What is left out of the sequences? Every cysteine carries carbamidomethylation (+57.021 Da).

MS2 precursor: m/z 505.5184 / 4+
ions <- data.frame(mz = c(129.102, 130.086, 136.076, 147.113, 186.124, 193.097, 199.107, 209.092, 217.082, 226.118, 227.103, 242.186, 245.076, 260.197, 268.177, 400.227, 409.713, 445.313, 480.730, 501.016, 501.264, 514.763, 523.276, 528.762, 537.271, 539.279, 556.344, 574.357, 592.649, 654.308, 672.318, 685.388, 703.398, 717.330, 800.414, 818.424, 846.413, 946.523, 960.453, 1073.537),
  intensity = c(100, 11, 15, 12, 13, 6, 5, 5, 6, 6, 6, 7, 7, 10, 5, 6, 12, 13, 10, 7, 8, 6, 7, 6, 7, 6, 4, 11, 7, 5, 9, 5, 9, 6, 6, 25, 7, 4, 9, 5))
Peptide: DKRPEGYNLKDEEGKLK
Confidence: near certain
Next best: none found
PTMs: none; Precursor error: +0.6 ppm; Taxon: Homo sapiens
Peak annotations:
129.10 → y1-H2O
130.09 → y1-NH3
136.08 → Imm-Y
147.11 → y1
186.12 → int GK
217.08 → int DE-CO
226.12 → b2-H2O
227.10 → b2-NH3
242.19 → y2-H2O
245.08 → int DE
260.20 → y2
400.23 → b3
409.71 → y7 2+
445.31 → y4
480.73 → b8 2+
501.02 → prec-H2O 4+
501.26 → prec-NH3 4+
528.76 → b9-NH3 2+
537.27 → b9 2+
556.34 → y5-H2O
574.36 → y5
592.65 → y15 3+
685.39 → y6-H2O
703.40 → y6
800.41 → y7-H2O
818.42 → y7
846.41 → b7
946.52 → y8
960.45 → b8
1073.54 → b9

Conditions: The sample originates from Homo sapiens. Peptides were generated by digestion with trypsin. Fragmentation technique: HCD.